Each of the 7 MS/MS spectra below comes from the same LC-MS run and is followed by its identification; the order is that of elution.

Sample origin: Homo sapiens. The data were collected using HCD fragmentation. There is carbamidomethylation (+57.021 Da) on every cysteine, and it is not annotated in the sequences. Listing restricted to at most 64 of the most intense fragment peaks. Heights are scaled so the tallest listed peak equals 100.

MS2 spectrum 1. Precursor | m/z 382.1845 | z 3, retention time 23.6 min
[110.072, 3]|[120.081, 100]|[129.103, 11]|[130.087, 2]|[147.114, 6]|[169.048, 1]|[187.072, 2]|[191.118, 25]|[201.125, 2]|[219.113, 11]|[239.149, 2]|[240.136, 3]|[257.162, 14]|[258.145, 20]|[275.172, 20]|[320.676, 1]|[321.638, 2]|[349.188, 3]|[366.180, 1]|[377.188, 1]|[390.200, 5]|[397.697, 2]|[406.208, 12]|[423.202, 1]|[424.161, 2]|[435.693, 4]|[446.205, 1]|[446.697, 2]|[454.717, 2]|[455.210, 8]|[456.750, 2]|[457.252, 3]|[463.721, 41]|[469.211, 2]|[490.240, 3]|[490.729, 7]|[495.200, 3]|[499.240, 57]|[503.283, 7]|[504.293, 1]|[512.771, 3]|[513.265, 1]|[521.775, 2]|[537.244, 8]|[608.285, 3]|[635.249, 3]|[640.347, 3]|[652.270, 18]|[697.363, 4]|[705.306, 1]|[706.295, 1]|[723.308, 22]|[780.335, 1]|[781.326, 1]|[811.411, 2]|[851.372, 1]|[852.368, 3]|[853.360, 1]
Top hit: FADNGHLDQK (confident)
Mods: none
Molecular formula: C49H73N15O17
Mass error: +0.7 ppm
Protein: PiggyBac transposable element-derived protein 1 (PGBD1, Q96JS3)
Identified fragments:
[110.072, 3] "Imm-H"|[120.081, 100] "Imm-F"|[129.103, 11] "y1-H2O"|[130.087, 2] "y1-NH3"|[147.114, 6] "y1"|[169.048, 1] "n/a"|[187.072, 2] "internal-AD"|[191.118, 25] "a2"|[201.125, 2] "n/a"|[219.113, 11] "b2"|[239.149, 2] "n/a"|[240.136, 3] "n/a"|[257.162, 14] "y2-H2O"|[258.145, 20] "y2-NH3"|[275.172, 20] "y2"|[320.676, 1] "y5²⁺"|[321.638, 2] "b6²⁺"|[349.188, 3] "y6²⁺"|[366.180, 1] "internal-HLD"|[377.188, 1] "n/a"|[390.200, 5] "y3"|[397.697, 2] "y7-NH3²⁺"|[406.208, 12] "y7²⁺"|[423.202, 1] "internal-GHLD"|[424.161, 2] "internal-DNGH"|[435.693, 4] "b8²⁺"|[446.205, 1] "n/a"|[446.697, 2] "n/a"|[454.717, 2] "y8-H2O²⁺"|[455.210, 8] "y8-NH3²⁺"|[456.750, 2] "n/a"|[457.252, 3] "n/a"|[463.721, 41] "y8²⁺"|[469.211, 2] "n/a"|[490.240, 3] "y9-H2O²⁺"|[490.729, 7] "y9-NH3²⁺"|[495.200, 3] "n/a"|[499.240, 57] "y9²⁺"|[503.283, 7] "y4"|[504.293, 1] "n/a"|[512.771, 3] "n/a"|[513.265, 1] "n/a"|[521.775, 2] "n/a"|[537.244, 8] "n/a"|[608.285, 3] "n/a"|[635.249, 3] "n/a"|[640.347, 3] "y5"|[652.270, 18] "n/a"|[697.363, 4] "y6"|[705.306, 1] "n/a"|[706.295, 1] "n/a"|[723.308, 22] "n/a"|[780.335, 1] "n/a"|[781.326, 1] "n/a"|[811.411, 2] "y7"|[851.372, 1] "n/a"|[852.368, 3] "b8-H2O"|[853.360, 1] "b8-NH3"

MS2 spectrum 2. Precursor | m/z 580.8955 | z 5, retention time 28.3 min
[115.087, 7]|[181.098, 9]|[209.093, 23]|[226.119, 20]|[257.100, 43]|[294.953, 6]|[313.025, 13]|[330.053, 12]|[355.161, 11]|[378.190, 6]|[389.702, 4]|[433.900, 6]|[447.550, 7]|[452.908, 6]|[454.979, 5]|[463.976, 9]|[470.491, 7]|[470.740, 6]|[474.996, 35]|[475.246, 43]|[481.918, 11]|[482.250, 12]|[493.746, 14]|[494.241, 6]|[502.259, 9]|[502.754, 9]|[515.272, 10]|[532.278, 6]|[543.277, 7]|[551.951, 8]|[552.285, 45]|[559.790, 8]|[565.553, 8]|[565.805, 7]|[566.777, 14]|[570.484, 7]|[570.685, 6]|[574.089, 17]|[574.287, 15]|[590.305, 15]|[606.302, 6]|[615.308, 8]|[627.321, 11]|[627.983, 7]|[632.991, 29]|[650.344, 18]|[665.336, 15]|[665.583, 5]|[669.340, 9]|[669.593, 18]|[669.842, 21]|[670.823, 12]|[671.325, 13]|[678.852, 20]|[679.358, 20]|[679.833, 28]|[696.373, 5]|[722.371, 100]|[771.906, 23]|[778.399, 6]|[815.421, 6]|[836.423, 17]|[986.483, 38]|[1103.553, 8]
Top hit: EPPQRPQGNPQEVSGPVPHGSAHLQEK (fairly confident)
Mods: none
Molecular formula: C124H194N40O41
Mass error: +3.0 ppm
Protein: PiggyBac transposable element-derived protein 1 (PGBD1, Q96JS3)
Identified fragments:
[115.087, 7] "n/a"|[181.098, 9] "n/a"|[209.093, 23] "b2-H2O"|[226.119, 20] "internal-PQ"|[257.100, 43] "n/a"|[294.953, 6] "n/a"|[313.025, 13] "n/a"|[330.053, 12] "n/a"|[355.161, 11] "internal-PQE"|[378.190, 6] "n/a"|[389.702, 4] "n/a"|[433.900, 6] "y12³⁺"|[447.550, 7] "n/a"|[452.908, 6] "y13³⁺"|[454.979, 5] "n/a"|[463.976, 9] "n/a"|[470.491, 7] "n/a"|[470.740, 6] "n/a"|[474.996, 35] "n/a"|[475.246, 43] "n/a"|[481.918, 11] "y14³⁺"|[482.250, 12] "y14³⁺ isotope"|[493.746, 14] "b9-H2O²⁺"|[494.241, 6] "b9-NH3²⁺"|[502.259, 9] "n/a"|[502.754, 9] "b9²⁺"|[515.272, 10] "n/a"|[532.278, 6] "n/a"|[543.277, 7] "y10-H2O²⁺"|[551.951, 8] "n/a"|[552.285, 45] "y10²⁺"|[559.790, 8] "n/a"|[565.553, 8] "n/a"|[565.805, 7] "n/a"|[566.777, 14] "n/a"|[570.484, 7] "n/a"|[570.685, 6] "n/a"|[574.089, 17] "n/a"|[574.287, 15] "n/a"|[590.305, 15] "b5-H2O"|[606.302, 6] "b11-H2O²⁺"|[615.308, 8] "b11²⁺"|[627.321, 11] "n/a"|[627.983, 7] "n/a"|[632.991, 29] "y18³⁺"|[650.344, 18] "y12²⁺"|[665.336, 15] "n/a"|[665.583, 5] "n/a"|[669.340, 9] "n/a"|[669.593, 18] "n/a"|[669.842, 21] "y13-H2O²⁺"|[670.823, 12] "b12-H2O²⁺"|[671.325, 13] "b12-H2O²⁺ isotope"|[678.852, 20] "y13²⁺"|[679.358, 20] "y13²⁺ isotope"|[679.833, 28] "b12²⁺"|[696.373, 5] "n/a"|[722.371, 100] "y14²⁺"|[771.906, 23] "y15²⁺"|[778.399, 6] "n/a"|[815.421, 6] "b7-H2O"|[836.423, 17] "y16²⁺"|[986.483, 38] "b9-H2O"|[1103.553, 8] "y10"

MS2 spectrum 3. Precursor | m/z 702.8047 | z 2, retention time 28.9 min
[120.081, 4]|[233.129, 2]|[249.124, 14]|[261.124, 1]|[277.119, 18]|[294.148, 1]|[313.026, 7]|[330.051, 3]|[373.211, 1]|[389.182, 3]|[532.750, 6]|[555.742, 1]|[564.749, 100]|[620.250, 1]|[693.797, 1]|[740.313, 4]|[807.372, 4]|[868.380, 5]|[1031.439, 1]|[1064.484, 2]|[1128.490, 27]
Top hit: FEPYQEESTM[Oxidation]K (confident)
Mods: oxidation on M10
Molecular formula: C61H89N13O23S
Mass error: +2.4 ppm
Protein: PiggyBac transposable element-derived protein 1 (PGBD1, Q96JS3)
Identified fragments:
[120.081, 4] "Imm-F"|[233.129, 2] "internal-PY-CO"|[249.124, 14] "a2"|[261.124, 1] "internal-PY"|[277.119, 18] "b2"|[294.148, 1] "y2"|[313.026, 7] "n/a"|[330.051, 3] "n/a"|[373.211, 1] "n/a"|[389.182, 3] "internal-PYQ"|[532.750, 6] "y9-CH4SO²⁺"|[555.742, 1] "y9-H2O²⁺"|[564.749, 100] "y9²⁺"|[620.250, 1] "n/a"|[693.797, 1] "parent-H2O²⁺"|[740.313, 4] "y6"|[807.372, 4] "n/a"|[868.380, 5] "y7"|[1031.439, 1] "y8"|[1064.484, 2] "n/a"|[1128.490, 27] "y9"

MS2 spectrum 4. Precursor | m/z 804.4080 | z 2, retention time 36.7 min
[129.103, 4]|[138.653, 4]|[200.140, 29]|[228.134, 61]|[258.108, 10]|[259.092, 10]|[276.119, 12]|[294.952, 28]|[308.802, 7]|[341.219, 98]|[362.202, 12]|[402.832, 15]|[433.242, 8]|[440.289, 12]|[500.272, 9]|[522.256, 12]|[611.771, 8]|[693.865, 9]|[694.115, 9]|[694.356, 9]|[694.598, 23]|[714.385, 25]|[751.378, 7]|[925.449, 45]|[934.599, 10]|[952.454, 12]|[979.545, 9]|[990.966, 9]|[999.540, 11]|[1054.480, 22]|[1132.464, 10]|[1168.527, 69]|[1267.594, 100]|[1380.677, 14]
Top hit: NLIVNETNNYASQK (confident)
Mods: none
Molecular formula: C68H110N20O25
Mass error: +3.9 ppm
Protein: PiggyBac transposable element-derived protein 1 (PGBD1, Q96JS3)
Identified fragments:
[129.103, 4] "y1-H2O"|[138.653, 4] "n/a"|[200.140, 29] "a2"|[228.134, 61] "b2"|[258.108, 10] "n/a"|[259.092, 10] "n/a"|[276.119, 12] "n/a"|[294.952, 28] "n/a"|[308.802, 7] "n/a"|[341.219, 98] "b3"|[362.202, 12] "y3"|[402.832, 15] "n/a"|[433.242, 8] "y4"|[440.289, 12] "b4"|[500.272, 9] "n/a"|[522.256, 12] "n/a"|[611.771, 8] "n/a"|[693.865, 9] "n/a"|[694.115, 9] "n/a"|[694.356, 9] "n/a"|[694.598, 23] "n/a"|[714.385, 25] "n/a"|[751.378, 7] "n/a"|[925.449, 45] "y8"|[934.599, 10] "n/a"|[952.454, 12] "n/a"|[979.545, 9] "n/a"|[990.966, 9] "n/a"|[999.540, 11] "n/a"|[1054.480, 22] "y9"|[1132.464, 10] "n/a"|[1168.527, 69] "y10"|[1267.594, 100] "y11"|[1380.677, 14] "y12"

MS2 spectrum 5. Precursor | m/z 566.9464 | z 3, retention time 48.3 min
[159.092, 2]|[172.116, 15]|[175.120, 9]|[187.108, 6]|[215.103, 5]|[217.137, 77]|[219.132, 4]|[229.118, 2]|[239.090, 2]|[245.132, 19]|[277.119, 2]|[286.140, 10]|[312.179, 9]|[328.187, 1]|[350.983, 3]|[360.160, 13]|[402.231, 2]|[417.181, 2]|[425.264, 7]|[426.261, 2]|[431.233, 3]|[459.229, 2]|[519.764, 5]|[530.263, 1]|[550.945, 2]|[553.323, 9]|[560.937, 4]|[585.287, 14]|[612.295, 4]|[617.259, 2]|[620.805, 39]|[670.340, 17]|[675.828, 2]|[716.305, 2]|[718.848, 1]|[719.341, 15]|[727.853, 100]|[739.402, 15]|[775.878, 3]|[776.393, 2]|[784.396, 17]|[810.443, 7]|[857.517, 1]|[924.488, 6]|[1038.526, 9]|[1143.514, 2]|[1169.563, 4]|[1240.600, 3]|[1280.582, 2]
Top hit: MIDVAMNNAWQLHR (confident)
Mods: none
Molecular formula: C73H115N23O20S2
Mass error: +2.6 ppm
Protein: PiggyBac transposable element-derived protein 1 (PGBD1, Q96JS3)
Identified fragments:
[159.092, 2] "Imm-W"|[172.116, 15] "n/a"|[175.120, 9] "y1"|[187.108, 6] "internal-DV-CO"|[215.103, 5] "internal-DV"|[217.137, 77] "a2"|[219.132, 4] "n/a"|[229.118, 2] "internal-ID"|[239.090, 2] "n/a"|[245.132, 19] "b2"|[277.119, 2] "n/a"|[286.140, 10] "internal-DVA"|[312.179, 9] "y2"|[328.187, 1] "internal-IDV"|[350.983, 3] "n/a"|[360.160, 13] "b3"|[402.231, 2] "n/a"|[417.181, 2] "internal-DVAM"|[425.264, 7] "y3"|[426.261, 2] "n/a"|[431.233, 3] "a4"|[459.229, 2] "b4"|[519.764, 5] "y8²⁺"|[530.263, 1] "b5"|[550.945, 2] "n/a"|[553.323, 9] "y4"|[560.937, 4] "parent-H2O³⁺"|[585.287, 14] "y9²⁺"|[612.295, 4] "y10-NH3²⁺"|[617.259, 2] "n/a"|[620.805, 39] "y10²⁺"|[670.340, 17] "y11²⁺"|[675.828, 2] "n/a"|[716.305, 2] "n/a"|[718.848, 1] "y12-H2O²⁺"|[719.341, 15] "y12-NH3²⁺"|[727.853, 100] "y12²⁺"|[739.402, 15] "y5"|[775.878, 3] "y13-NH3²⁺"|[776.393, 2] "n/a"|[784.396, 17] "y13²⁺"|[810.443, 7] "y6"|[857.517, 1] "n/a"|[924.488, 6] "y7"|[1038.526, 9] "y8"|[1143.514, 2] "n/a"|[1169.563, 4] "y9"|[1240.600, 3] "y10"|[1280.582, 2] "n/a"

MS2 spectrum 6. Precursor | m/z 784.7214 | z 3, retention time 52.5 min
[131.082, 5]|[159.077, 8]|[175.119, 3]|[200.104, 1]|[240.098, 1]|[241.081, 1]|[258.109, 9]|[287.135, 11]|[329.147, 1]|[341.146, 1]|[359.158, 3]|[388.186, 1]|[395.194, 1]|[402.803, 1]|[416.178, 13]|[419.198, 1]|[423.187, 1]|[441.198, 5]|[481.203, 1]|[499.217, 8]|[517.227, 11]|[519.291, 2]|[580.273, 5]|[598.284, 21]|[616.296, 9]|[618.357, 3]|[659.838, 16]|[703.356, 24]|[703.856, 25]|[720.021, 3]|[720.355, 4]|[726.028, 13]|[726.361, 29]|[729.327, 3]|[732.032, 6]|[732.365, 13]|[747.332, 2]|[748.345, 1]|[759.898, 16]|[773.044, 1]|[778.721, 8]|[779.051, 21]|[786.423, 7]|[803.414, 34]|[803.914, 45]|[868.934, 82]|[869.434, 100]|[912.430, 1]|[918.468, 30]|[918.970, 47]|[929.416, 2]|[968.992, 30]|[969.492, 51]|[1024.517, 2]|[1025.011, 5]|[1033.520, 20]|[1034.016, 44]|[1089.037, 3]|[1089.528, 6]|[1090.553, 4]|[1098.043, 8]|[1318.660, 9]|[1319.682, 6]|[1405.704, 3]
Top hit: SAQETVMSLSPMTEEIVTKDR (confident)
Mods: none
Molecular formula: C97H166N26O37S2
Mass error: +3.2 ppm
Protein: PiggyBac transposable element-derived protein 1 (PGBD1, Q96JS3)
Identified fragments:
[131.082, 5] "a2"|[159.077, 8] "b2"|[175.119, 3] "y1"|[200.104, 1] "internal-AQ"|[240.098, 1] "internal-QE-H2O"|[241.081, 1] "n/a"|[258.109, 9] "internal-QE"|[287.135, 11] "b3"|[329.147, 1] "internal-AQE"|[341.146, 1] "internal-QET-H2O"|[359.158, 3] "internal-QET"|[388.186, 1] "a4"|[395.194, 1] "n/a"|[402.803, 1] "n/a"|[416.178, 13] "b4"|[419.198, 1] "internal-TVMS"|[423.187, 1] "n/a"|[441.198, 5] "n/a"|[481.203, 1] "n/a"|[499.217, 8] "b5-H2O"|[517.227, 11] "b5"|[519.291, 2] "y4"|[580.273, 5] "n/a"|[598.284, 21] "b6-H2O"|[616.296, 9] "b6"|[618.357, 3] "y5"|[659.838, 16] "y11²⁺"|[703.356, 24] "y12²⁺"|[703.856, 25] "y12²⁺ isotope"|[720.021, 3] "n/a"|[720.355, 4] "n/a"|[726.028, 13] "n/a"|[726.361, 29] "n/a"|[729.327, 3] "b7-H2O"|[732.032, 6] "y19³⁺"|[732.365, 13] "y19³⁺ isotope"|[747.332, 2] "b7"|[748.345, 1] "n/a"|[759.898, 16] "y13²⁺"|[773.044, 1] "n/a"|[778.721, 8] "parent-H2O³⁺"|[779.051, 21] "parent-NH3³⁺"|[786.423, 7] "n/a"|[803.414, 34] "y14²⁺"|[803.914, 45] "y14²⁺ isotope"|[868.934, 82] "y15²⁺"|[869.434, 100] "y15²⁺ isotope"|[912.430, 1] "n/a"|[918.468, 30] "y16²⁺"|[918.970, 47] "y16²⁺ isotope"|[929.416, 2] "n/a"|[968.992, 30] "y17²⁺"|[969.492, 51] "y17²⁺ isotope"|[1024.517, 2] "y18-H2O²⁺"|[1025.011, 5] "n/a"|[1033.520, 20] "y18²⁺"|[1034.016, 44] "y18²⁺ isotope"|[1089.037, 3] "y19-NH3²⁺"|[1089.528, 6] "b20²⁺"|[1090.553, 4] "n/a"|[1098.043, 8] "n/a"|[1318.660, 9] "y11"|[1319.682, 6] "n/a"|[1405.704, 3] "y12"

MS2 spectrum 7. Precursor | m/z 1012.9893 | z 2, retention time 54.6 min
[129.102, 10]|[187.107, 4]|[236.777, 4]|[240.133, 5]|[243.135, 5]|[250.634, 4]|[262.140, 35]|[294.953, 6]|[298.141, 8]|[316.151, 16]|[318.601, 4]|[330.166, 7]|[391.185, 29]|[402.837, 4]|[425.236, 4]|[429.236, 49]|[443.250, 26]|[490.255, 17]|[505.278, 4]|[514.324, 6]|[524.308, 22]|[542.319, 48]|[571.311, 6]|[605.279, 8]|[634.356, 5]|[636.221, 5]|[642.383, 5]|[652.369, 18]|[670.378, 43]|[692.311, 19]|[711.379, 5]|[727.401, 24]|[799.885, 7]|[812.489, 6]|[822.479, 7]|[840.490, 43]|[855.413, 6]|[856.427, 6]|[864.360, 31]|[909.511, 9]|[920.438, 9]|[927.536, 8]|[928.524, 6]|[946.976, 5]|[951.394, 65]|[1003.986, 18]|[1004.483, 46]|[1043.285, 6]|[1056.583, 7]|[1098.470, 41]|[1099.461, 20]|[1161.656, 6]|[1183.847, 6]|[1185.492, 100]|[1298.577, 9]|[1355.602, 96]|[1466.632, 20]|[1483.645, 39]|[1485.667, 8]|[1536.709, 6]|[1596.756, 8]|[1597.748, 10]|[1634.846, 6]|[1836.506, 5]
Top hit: VSELLQGLSFSGDSDVEKD (confident)
Mods: none
Molecular formula: C86H137N21O35
Mass error: +2.7 ppm
Protein: PiggyBac transposable element-derived protein 1 (PGBD1, Q96JS3)
Identified fragments:
[129.102, 10] "n/a"|[187.107, 4] "b2"|[236.777, 4] "n/a"|[240.133, 5] "n/a"|[243.135, 5] "internal-EL"|[250.634, 4] "n/a"|[262.140, 35] "y2"|[294.953, 6] "n/a"|[298.141, 8] "b3-H2O"|[316.151, 16] "b3"|[318.601, 4] "n/a"|[330.166, 7] "internal-SEL"|[391.185, 29] "y3"|[402.837, 4] "n/a"|[425.236, 4] "n/a"|[429.236, 49] "b4"|[443.250, 26] "internal-SELL"|[490.255, 17] "y4"|[505.278, 4] "n/a"|[514.324, 6] "a5"|[524.308, 22] "b5-H2O"|[542.319, 48] "b5"|[571.311, 6] "n/a"|[605.279, 8] "y5"|[634.356, 5] "n/a"|[636.221, 5] "n/a"|[642.383, 5] "a6"|[652.369, 18] "b6-H2O"|[670.378, 43] "b6"|[692.311, 19] "y6"|[711.379, 5] "n/a"|[727.401, 24] "b7"|[799.885, 7] "n/a"|[812.489, 6] "a8"|[822.479, 7] "b8-H2O"|[840.490, 43] "b8"|[855.413, 6] "y16²⁺"|[856.427, 6] "n/a"|[864.360, 31] "y8"|[909.511, 9] "b9-H2O"|[920.438, 9] "n/a"|[927.536, 8] "n/a"|[928.524, 6] "n/a"|[946.976, 5] "n/a"|[951.394, 65] "y9"|[1003.986, 18] "parent-H2O²⁺"|[1004.483, 46] "parent-NH3²⁺"|[1043.285, 6] "n/a"|[1056.583, 7] "b10-H2O"|[1098.470, 41] "y10"|[1099.461, 20] "n/a"|[1161.656, 6] "n/a"|[1183.847, 6] "n/a"|[1185.492, 100] "y11"|[1298.577, 9] "y12"|[1355.602, 96] "y13"|[1466.632, 20] "y14-NH3"|[1483.645, 39] "y14"|[1485.667, 8] "n/a"|[1536.709, 6] "n/a"|[1596.756, 8] "y15"|[1597.748, 10] "y15 isotope"|[1634.846, 6] "n/a"|[1836.506, 5] "n/a"